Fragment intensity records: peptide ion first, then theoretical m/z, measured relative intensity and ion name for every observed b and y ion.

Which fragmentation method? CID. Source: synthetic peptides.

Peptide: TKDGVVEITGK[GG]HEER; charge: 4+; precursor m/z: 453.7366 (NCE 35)
230.15:5.0 [b2]
251.14:1.0 [b5++]
300.67:11.0 [b6++]
304.16:3.0 [y2]
324.16:4.0 [y7+++]
345.18:2.0 [b3]
361.86:23.0 [y8+++]
365.19:8.0 [b7++]
402.20:1.0 [b4]
404.87:7.0 [y9+++]
406.70:4.0 [y5++]
414.89:5.0 [b11+++]
421.73:6.0 [b8++]
433.20:4.0 [y3]
435.21:55.0 [y6++]
437.89:41.0 [y10+++]
470.92:1.0 [y11+++]
472.26:6.0 [b9++]
485.74:100.0 [y7++]
489.92:2.0 [y12+++]
500.77:3.0 [b10++]
501.27:30.0 [b5]
503.59:2.0 [b13+++]
528.27:10.0 [y13+++]
542.28:91.0 [y8++]
546.61:1.0 [b14+++]
570.26:3.0 [y4]
570.96:4.0 [y14+++]
600.34:15.0 [b6]
606.80:100.0 [y9++]
656.34:19.0 [y10++]
729.38:12.0 [b7]
842.46:1.0 [b8]

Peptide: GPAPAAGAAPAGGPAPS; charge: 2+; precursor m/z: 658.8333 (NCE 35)
203.10:20.0 [y2]
226.12:5.0 [b3]
323.17:2.0 [b4]
371.19:6.0 [y4]
394.21:19.0 [b5]
428.21:6.0 [y5]
465.25:21.0 [b6]
485.24:18.0 [y6]
522.27:14.0 [b7]
556.27:3.0 [y7]
593.30:75.0 [b8]
653.33:9.0 [y8]
664.34:9.0 [b9]
724.36:82.0 [y9]
761.39:2.0 [b10]
795.40:4.0 [y10]
832.43:22.0 [b11]
852.42:26.0 [y11]
889.45:7.0 [b12]
923.46:31.0 [y12]
946.47:10.0 [b13]
1091.55:12.0 [y14]
1114.56:100.0 [b15]

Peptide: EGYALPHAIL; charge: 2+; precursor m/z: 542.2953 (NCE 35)
187.07:6.0 [b2]
245.19:3.0 [y2]
316.22:6.0 [y3]
332.21:16.0 [y6++]
350.13:9.0 [b3]
367.73:2.0 [y7++]
384.69:3.0 [b7++]
420.21:7.0 [b8++]
421.17:8.0 [b4]
449.26:13.0 [y8++]
453.28:38.0 [y4]
476.75:73.0 [b9++]
477.77:39.0 [y9++]
534.26:17.0 [b5]
550.33:100.0 [y5]
631.31:8.0 [b6]
663.42:49.0 [y6]
734.46:28.0 [y7]
768.37:2.0 [b7]
839.40:8.0 [b8]
897.52:3.0 [y8]
952.49:15.0 [b9]
954.54:2.0 [y9]

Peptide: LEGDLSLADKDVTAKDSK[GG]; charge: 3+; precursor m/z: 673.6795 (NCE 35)
243.13:5.0 [b2]
261.16:1.0 [y1]
382.20:1.0 [y6++]
415.18:2.0 [b4]
431.74:1.0 [y7++]
528.27:1.0 [b5]
553.30:2.0 [y9++]
579.29:3.0 [b11++]
591.31:4.0 [y4]
610.81:2.0 [y10++]
615.30:2.0 [b6]
628.82:2.0 [b12++]
646.33:4.0 [y11++]
662.35:3.0 [y5]
702.87:4.0 [y12++]
728.38:1.0 [b7]
746.39:11.0 [y13++]
763.39:10.0 [y6]
802.93:5.0 [y14++]
836.43:2.0 [b16++]
860.44:3.0 [y15++]
862.46:1.0 [y7]
879.94:4.0 [b17++]
888.95:100.0 [y16++]
953.47:14.0 [y17++]
1157.57:1.0 [b11]

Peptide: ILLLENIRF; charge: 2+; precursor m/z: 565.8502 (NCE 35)
227.18:39.0 [b2]
322.19:19.0 [y2]
339.68:2.0 [y5++]
340.26:38.0 [b3]
396.22:2.0 [y6++]
435.27:11.0 [y3]
452.77:30.0 [y7++]
453.34:34.0 [b4]
483.31:66.0 [b8++]
509.31:23.0 [y8++]
549.31:35.0 [y4]
582.39:9.0 [b5]
678.36:62.0 [y5]
696.43:5.0 [b6]
791.44:61.0 [y6]
809.51:9.0 [b7]
904.53:100.0 [y7]
965.61:10.0 [b8]
1017.61:5.0 [y8]

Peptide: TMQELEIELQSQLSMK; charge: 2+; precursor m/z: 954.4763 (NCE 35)
467.75:2.0 [y8++]
478.27:2.0 [y4]
490.20:52.0 [b4]
603.28:36.0 [b5]
653.34:1.0 [y11++]
693.36:2.0 [y6]
709.88:4.0 [y12++]
732.32:100.0 [b6]
774.40:3.0 [y13++]
821.42:4.0 [y7]
838.43:3.0 [y14++]
845.41:58.0 [b7]
903.95:3.0 [y15++]
934.50:3.0 [y8]
1063.55:10.0 [y9]
1087.53:1.0 [b9]
1176.63:18.0 [y10]
1215.59:2.0 [b10]
1302.62:1.0 [b11]
1305.67:10.0 [y11]
1418.76:17.0 [y12]
1547.80:4.0 [y13]

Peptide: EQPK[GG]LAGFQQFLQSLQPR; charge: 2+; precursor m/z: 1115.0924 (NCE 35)
400.23:13.0 [y3]
513.31:4.0 [y4]
600.35:26.0 [y5]
710.38:4.0 [b5]
728.40:34.0 [y6]
781.42:2.0 [b6]
841.49:18.0 [y7]
938.02:1.0 [y15++]
979.51:2.0 [b16++]
985.51:6.0 [b8]
986.54:100.0 [y16++]
988.56:18.0 [y8]
1050.57:2.0 [y17++]
1241.63:3.0 [b10]
1244.67:24.0 [y10]
1388.70:3.0 [b11]
1391.74:7.0 [y11]
1448.76:44.0 [y12]
1501.78:5.0 [b12]
1519.80:34.0 [y13]
1629.84:5.0 [b13]
1632.89:16.0 [y14]
1716.87:1.0 [b14]
1829.95:6.0 [b15]
1875.02:1.0 [y15]
1958.01:10.0 [b16]
1972.08:2.0 [y16]